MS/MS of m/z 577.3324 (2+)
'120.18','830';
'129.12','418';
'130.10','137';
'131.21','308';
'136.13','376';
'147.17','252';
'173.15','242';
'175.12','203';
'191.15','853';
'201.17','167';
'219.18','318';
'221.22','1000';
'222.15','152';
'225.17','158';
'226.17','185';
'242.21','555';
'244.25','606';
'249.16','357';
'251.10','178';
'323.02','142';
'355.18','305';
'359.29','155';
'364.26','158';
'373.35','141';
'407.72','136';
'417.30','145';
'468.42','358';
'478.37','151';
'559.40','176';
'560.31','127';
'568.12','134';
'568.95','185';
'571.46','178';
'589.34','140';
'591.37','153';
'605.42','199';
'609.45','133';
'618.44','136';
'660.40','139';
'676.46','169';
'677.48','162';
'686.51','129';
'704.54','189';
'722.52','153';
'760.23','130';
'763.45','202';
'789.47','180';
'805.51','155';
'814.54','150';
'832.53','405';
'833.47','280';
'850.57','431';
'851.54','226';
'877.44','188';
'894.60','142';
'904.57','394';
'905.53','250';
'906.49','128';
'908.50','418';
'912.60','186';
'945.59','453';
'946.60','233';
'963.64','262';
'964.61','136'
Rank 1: LQLIHASSLTA (prob. 99%)
Modifications: none
Elemental formula: C51H88N14O16
Calculated monoisotopic mass: 1152.6503 Da
Cleavages seen: 8 of 10
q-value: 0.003
Peptide ends: one end was not made by the enzyme
Order not fixed by the main ion series: L1-Q2, T10-A11
Peak annotations: 173.15 = y2-H2O; 191.15 = y2; 225.17 = b2-NH3; 242.21 = b2; 355.18 = b3; 468.42 = b4; 478.37 = y5; 605.42 = b5; 676.46 = b6; 686.51 = y7; 763.45 = b7; 832.53 = b8-H2O; 850.57 = b8; 851.54 = b8 isotope; 894.60 = y9-H2O; 912.60 = y9; 945.59 = b9-H2O; 963.64 = b9; 964.61 = b9 isotope

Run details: For digestion, trypsin was used. These are HCD spectra acquired on Orbitrap Fusion. Fragment tolerance: 0.5 m/z.